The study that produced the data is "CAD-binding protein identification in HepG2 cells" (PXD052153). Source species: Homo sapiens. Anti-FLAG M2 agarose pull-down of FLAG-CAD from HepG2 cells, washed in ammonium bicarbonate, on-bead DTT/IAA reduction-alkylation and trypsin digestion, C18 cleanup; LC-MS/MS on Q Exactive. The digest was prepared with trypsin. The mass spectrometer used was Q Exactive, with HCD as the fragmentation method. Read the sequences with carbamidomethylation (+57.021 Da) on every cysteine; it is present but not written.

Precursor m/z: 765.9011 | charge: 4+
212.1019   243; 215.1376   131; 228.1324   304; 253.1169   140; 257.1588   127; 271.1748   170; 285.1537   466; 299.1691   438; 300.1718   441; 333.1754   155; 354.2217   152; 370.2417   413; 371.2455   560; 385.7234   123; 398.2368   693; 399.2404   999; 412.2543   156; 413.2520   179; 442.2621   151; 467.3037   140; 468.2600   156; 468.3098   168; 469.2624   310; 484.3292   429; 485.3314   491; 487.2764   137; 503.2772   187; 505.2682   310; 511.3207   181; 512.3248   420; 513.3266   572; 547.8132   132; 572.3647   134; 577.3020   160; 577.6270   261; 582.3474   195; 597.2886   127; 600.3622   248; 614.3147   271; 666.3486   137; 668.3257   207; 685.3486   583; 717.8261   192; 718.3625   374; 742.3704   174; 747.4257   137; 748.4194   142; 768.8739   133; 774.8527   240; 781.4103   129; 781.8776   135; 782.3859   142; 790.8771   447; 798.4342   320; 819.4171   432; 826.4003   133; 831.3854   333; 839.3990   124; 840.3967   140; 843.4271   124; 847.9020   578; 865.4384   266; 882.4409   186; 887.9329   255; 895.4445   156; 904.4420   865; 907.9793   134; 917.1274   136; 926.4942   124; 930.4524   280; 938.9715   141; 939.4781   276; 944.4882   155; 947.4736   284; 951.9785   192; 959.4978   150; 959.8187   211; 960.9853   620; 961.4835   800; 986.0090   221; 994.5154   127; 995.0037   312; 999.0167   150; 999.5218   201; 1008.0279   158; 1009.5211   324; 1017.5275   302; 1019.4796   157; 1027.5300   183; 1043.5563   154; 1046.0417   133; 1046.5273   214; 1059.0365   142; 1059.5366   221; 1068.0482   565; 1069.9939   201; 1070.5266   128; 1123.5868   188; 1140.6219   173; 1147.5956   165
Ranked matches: no reliable match
Measured neutral mass: 3059.575 Da